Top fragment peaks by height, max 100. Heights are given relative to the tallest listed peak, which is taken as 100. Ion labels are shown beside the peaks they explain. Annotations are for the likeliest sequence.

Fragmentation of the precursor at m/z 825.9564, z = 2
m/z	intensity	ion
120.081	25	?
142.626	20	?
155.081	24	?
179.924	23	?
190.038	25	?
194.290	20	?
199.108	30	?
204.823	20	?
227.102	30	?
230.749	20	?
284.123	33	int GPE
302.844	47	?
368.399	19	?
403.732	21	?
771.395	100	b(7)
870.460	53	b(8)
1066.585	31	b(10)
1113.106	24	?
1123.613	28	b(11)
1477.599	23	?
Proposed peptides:
  RTGEIVDVPVGPELLG (0.90)
Molecular formula: C73H123N19O24; Theoretical neutral mass: 1649.8988 Da; Error: -0.4 ppm; Share of listed intensity explained: 40%; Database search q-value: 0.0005; Termini: one end was not made by the enzyme

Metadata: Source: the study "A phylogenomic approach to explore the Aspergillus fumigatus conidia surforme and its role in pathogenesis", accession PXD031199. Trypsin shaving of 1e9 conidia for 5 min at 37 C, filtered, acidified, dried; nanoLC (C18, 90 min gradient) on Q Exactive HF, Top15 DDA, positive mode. Experimental condition: material: conidial surface peptides (trypsin shaving); medium: potato dextrose agar. The digest was prepared with trypsin. Spectra from Q Exactive HF.